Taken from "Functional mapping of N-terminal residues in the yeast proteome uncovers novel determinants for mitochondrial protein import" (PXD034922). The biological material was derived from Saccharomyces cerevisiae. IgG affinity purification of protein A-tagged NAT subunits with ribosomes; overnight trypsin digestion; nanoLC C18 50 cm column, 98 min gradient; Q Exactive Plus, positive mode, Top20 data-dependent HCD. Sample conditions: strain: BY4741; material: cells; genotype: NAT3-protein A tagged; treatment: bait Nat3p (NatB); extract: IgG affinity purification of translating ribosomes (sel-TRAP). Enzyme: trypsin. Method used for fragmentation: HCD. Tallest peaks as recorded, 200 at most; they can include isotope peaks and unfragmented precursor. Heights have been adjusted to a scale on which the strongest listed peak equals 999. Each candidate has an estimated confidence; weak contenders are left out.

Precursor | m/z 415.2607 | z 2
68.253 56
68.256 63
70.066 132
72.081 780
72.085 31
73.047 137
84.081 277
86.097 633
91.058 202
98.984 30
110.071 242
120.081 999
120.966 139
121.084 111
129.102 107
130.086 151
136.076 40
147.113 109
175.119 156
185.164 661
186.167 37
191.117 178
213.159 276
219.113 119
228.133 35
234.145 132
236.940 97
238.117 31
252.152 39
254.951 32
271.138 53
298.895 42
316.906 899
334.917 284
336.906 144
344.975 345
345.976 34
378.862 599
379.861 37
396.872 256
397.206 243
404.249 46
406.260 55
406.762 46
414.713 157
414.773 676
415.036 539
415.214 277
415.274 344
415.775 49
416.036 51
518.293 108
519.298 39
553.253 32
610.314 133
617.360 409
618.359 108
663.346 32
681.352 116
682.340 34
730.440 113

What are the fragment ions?
- 72.081: immonium V
- 185.164: a2
- 86.097: immonium L/I
- 617.360: y6
- 84.081: immonium K-NH3
- 213.159: b2
- 130.086: y1-NH3
- 234.145: y2
- 730.440: y7
- 147.113: y1
- 618.359: y6 isotope
- 518.293: y5
- 129.102: y1-H2O
- 271.138: VNG internal
- 404.249: y4
- 519.298: y5 isotope
- 186.167: a2 isotope

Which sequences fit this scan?
VLVNGLSK (very high, 99%)

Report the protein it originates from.
Tricalbin-1 (TCB1, Q12466), residues 685 to 692.

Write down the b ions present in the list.
b2.